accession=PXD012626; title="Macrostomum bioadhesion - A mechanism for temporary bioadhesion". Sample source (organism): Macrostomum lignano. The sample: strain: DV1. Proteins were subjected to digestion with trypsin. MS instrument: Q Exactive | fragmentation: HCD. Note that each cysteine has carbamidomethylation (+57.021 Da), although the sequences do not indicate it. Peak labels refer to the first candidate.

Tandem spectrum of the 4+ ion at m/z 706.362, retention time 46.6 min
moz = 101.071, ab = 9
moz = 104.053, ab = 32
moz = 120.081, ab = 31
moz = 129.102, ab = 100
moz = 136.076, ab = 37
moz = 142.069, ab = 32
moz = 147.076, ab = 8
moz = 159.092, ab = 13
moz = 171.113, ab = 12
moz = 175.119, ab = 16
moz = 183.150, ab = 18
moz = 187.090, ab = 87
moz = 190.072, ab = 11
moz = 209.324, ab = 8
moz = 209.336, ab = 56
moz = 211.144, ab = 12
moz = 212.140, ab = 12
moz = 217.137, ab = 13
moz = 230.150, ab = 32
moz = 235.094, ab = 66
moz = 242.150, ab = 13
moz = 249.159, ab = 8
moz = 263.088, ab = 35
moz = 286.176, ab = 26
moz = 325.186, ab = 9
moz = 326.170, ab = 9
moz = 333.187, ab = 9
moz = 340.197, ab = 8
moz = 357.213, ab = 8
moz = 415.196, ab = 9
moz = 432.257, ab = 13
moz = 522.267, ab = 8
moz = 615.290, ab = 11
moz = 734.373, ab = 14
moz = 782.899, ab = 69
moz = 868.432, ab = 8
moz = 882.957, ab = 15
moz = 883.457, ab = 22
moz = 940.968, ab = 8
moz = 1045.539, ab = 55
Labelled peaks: 104.053 Imm-M; 136.076 Imm-Y; 171.113 internal-LG; 175.119 y1; 183.150 internal-PI-CO; 211.144 internal-PI; 212.140 internal-TK-H2O; 230.150 internal-TK; 235.094 a2; 242.150 internal-LGA; 263.088 b2; 326.170 internal-PID; 333.187 y3; 432.257 y4; 522.267 y14+++; 734.373 y13++; 782.899 y14++; 868.432 y7; 882.957 y16++; 883.457 y16++ M+1; 1045.539 y19++
Interpretation: MMLGATKPIDSLPGTIRGDYCIVTGR
Assignment confidence: 90%
Modifications: only the fixed ones; Elemental formula: C121H204N34O37S3; Calculated mass: 2821.4289 Da; Intensity explained: 53%; Backbone bonds with an ion: 9 of 25; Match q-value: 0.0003; Order taken from the database: L3-K7, P8-D10, S11-L12, G14-D19, Y20-I22, T24-G25